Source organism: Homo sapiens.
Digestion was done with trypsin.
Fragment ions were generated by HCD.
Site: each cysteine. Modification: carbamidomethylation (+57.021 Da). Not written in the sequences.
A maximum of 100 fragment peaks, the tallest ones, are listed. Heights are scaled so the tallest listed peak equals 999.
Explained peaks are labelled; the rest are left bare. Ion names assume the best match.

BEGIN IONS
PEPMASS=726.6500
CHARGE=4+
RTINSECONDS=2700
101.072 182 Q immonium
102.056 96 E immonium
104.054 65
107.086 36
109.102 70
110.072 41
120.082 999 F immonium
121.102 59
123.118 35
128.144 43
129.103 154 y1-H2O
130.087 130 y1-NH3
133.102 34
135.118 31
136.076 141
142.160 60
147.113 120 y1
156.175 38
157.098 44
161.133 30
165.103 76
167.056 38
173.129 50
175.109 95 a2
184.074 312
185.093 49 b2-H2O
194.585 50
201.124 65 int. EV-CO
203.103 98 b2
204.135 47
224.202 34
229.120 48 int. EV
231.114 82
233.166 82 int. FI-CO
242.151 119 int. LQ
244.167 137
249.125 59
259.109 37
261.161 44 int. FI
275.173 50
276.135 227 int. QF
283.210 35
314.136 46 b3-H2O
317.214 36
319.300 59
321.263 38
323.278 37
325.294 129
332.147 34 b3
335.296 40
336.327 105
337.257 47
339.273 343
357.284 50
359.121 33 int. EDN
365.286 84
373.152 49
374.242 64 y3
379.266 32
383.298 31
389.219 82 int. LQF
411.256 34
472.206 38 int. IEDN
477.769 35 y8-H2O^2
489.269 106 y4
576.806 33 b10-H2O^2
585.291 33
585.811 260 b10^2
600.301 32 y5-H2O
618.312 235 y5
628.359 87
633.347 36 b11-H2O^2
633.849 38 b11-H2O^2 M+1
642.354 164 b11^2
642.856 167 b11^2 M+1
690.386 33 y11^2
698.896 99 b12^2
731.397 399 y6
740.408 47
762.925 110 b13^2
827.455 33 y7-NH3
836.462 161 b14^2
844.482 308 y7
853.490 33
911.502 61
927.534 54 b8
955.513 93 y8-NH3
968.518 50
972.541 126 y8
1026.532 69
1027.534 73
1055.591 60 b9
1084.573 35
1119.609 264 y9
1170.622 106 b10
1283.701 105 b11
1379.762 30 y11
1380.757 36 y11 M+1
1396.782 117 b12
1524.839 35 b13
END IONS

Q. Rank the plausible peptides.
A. TTEVLRNLQDLLQFIFQLIEDNIK
Estimated probability: 0.90
Alternatives: none

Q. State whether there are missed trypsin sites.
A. 1, namely after R6.

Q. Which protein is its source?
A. Apolipoprotein B-100 (APOB, P04114), residues 4292 to 4315.

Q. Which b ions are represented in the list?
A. b2, b3, b8, b9, b10, b11, b12, b13 and b14.

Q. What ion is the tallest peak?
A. The peak at m/z 120.082 comes from F immonium, that is, the immonium ion of phenylalanine.